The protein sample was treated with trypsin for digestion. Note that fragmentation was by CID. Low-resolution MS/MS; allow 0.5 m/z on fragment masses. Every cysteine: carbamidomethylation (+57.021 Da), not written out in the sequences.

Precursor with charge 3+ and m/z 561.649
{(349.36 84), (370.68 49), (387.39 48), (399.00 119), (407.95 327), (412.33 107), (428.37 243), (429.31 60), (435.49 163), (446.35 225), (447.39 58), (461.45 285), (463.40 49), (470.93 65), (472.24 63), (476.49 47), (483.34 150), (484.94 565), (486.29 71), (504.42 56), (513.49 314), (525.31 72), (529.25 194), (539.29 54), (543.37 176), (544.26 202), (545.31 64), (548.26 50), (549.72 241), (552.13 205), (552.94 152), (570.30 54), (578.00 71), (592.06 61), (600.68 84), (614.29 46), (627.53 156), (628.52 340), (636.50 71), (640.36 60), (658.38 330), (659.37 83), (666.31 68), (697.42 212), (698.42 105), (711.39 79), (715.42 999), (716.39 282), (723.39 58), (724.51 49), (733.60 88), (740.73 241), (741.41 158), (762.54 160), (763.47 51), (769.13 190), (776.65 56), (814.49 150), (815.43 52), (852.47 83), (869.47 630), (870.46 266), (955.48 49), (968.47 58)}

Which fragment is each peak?
428.37 y4, 529.25 y5 +T, 658.38 y6 +E, 715.42 y7 +G, 814.49 y8 +V, 407.95 y8++, 472.24 y9++ +E, 636.50 y13++, 412.33 b4, 483.34 b5 +A, 570.30 b6 +S, 869.47 b9 +GLE, 435.49 b9++, 968.47 b10 +V, 484.94 b10++, 513.49 b11++ +G, 578.00 b12++ +E, 628.52 b13++ +T, 733.60 b15++ +PI, 769.13 b16++ +A, 640.36 y6-H2O, 697.42 y7-H2O, 627.53 b7 or y13-H2O++, 429.31 y4 iso1, 659.37 y6 iso1, 698.42 y7-H2O iso1, 716.39 y7 iso1, 815.43 y8 iso1, 870.46 b9 iso1

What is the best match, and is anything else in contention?
IANLASGLEVGETPIAK
Reliability: 99%

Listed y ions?
y4, y5, y6, y7, y8, y9 and y13.

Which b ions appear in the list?
b4, b5, b6, b9, b10, b11, b12, b13, b15 and b16.

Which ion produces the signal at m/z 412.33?
m/z 412.33 corresponds to b4, i.e. the first 4 residues (IANL), charge 1+.